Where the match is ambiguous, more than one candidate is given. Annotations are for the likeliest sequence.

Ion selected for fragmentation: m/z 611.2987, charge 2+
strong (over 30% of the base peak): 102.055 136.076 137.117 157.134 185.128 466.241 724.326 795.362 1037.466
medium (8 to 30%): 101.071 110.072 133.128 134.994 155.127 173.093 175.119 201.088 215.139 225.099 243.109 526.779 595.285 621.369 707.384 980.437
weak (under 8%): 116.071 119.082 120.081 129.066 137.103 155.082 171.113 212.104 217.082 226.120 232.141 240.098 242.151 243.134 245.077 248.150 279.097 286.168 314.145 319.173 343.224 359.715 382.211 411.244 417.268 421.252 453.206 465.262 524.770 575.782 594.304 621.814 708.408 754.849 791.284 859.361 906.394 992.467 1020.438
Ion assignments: 175.119: y1+ | 232.141: y2+ | 319.173: y3+ | 466.241: y4+ | 595.285: y5+ | 724.326: y6+ | 795.362: y7+ | 980.437: y9+ | 1037.466: y10+ | 575.782: y11++ | 185.128: b2+ | 242.151: b3+ | 906.394: y8-NH3+ | 453.206: y8-H2O++ | 1020.438: y10-NH3+ | 157.134: a2+ | 171.113: int. LG | 173.093: int. AE-CO | 201.088: int. AE | 243.109: int. GGQ | 314.145: int. GGQA | 101.071: imm(Q) | 102.055: imm(E) | 120.081: imm(F)
First choice: ALGGQAEEFSGR [99%]
PTMs: none
Formula: C51H80N16O19
Precursor mass error: +3.5 ppm
Source protein: Cytochrome P450 2S1 (CYP2S1, Q96SQ9)
Species: Homo sapiens

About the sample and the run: The sample is from Homo sapiens. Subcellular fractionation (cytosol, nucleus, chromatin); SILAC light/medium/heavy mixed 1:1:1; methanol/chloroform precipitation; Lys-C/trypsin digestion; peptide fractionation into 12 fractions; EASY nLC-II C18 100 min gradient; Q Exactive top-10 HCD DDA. The sample: material: cultured cells; method: SILAC triplex (light, medium, heavy), Q Exactive HCD DDA; mixed cell types: embryonic stem cells, embryonic stem cell-derived MSC, bone marrow-derived MSC; extract: cytosolic protein fraction; fraction: 2. Fragmented by HCD.